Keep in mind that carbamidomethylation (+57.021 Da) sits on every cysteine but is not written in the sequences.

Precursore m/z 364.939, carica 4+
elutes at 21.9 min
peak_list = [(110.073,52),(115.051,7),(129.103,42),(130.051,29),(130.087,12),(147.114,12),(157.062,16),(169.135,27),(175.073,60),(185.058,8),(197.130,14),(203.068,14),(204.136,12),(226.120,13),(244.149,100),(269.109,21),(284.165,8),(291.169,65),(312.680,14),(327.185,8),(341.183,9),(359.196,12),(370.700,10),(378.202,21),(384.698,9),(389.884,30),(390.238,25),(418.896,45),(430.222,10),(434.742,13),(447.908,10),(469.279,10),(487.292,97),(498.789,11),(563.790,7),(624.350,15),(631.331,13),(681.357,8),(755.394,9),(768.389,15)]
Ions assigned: 147.114 y1, 204.136 y2, 291.169 y3, 390.238 y4, 487.292 y5, 244.149 y5^2, 624.350 y6, 312.680 y6^2, 755.394 y7, 378.202 y7^2, 434.742 y8^2, 498.789 y9^2, 389.884 y11^3, 418.896 y12^3, 447.908 y13^3, 203.068 b2, 129.103 y1-H2O, 130.087 y1-NH3, 469.279 y5-H2O, 185.058 b2-H2O, 175.073 a2, 169.135 int. PV-CO, 197.130 int. PV, 269.109 int. MH, 284.165 int. PVS, 341.183 int. PVSG, 110.073 immonium H
Sequences that fit:
1) DSSGNKIMHPVSGK - 0.99
Chemical formula: C60H101N19O21S
Calculated monoisotopic mass: 1455.7140 Da
Bond coverage: 12 of 13
From protein: ADP-ribose pyrophosphatase, mitochondrial (NUDT9, Q9BW91)
Neutral mass: 1455.727 Da
Order not shown by the fragments: G4-N5

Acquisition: The sample under study is from Homo sapiens. Proteins were cut into peptides with trypsin. Fragmentation = HCD.